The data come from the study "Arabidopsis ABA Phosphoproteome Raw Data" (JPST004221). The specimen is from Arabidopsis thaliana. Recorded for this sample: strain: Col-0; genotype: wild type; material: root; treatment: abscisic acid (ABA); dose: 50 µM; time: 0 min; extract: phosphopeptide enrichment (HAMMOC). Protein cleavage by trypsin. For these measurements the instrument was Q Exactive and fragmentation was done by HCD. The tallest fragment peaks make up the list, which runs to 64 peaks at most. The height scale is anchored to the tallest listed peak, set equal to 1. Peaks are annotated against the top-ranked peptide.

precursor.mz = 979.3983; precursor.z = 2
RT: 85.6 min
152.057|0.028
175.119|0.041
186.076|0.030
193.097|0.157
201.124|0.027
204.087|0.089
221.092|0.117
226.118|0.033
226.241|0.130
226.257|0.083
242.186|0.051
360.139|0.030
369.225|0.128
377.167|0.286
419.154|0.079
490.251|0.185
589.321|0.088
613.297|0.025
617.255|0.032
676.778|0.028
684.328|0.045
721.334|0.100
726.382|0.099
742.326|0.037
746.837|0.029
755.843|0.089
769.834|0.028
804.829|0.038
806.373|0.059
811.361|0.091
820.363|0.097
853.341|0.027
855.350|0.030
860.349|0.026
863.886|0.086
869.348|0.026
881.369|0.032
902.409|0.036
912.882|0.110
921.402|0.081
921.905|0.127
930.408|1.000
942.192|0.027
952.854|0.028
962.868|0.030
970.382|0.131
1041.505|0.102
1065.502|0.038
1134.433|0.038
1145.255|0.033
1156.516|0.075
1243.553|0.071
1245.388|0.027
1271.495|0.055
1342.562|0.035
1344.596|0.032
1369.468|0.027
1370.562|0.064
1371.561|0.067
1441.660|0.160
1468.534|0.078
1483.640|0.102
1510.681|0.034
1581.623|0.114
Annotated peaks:
377.167 → y3
490.251 → y4
589.321 → y5
726.382 → y6
1041.505 → y8
1156.516 → y9
1243.553 → y10
1344.596 → y11
1441.660 → y12
721.334 → y12^2+
804.829 → y13^2+
869.348 → y14^2+
221.092 → b2
1369.468 → b11
1468.534 → b12
1581.623 → b13
855.350 → b14^2+
912.882 → b15^2+
360.139 → y3-NH3
1510.681 → y13-H3PO4
755.843 → y13-H3PO4^2+
820.363 → y14-H3PO4^2+
860.349 → y14-H2O^2+
419.154 → b4-H3PO4
617.255 → b6-H3PO4
1134.433 → b10-H3PO4
1271.495 → b11-H3PO4
1370.562 → b12-H3PO4
1483.640 → b13-H3PO4
742.326 → b13-H3PO4^2+
806.373 → b14-H3PO4^2+
863.886 → b15-H3PO4^2+
193.097 → a2
930.408 → p-H3PO4^2+
970.382 → p-H2O^2+
242.186 → internal-IK
1371.561 → b12-H3PO4 iso1
Candidate peptides:
1. GYES[Phospho]PTSDWEHVIKDD (99%)
Modifications: phosphorylation on S4
Formula: C82H117N20O34P
Monoisotopic mass: 1956.7779 Da
Backbone bonds with an ion: 13 of 15
Observed mass: 1956.782 Da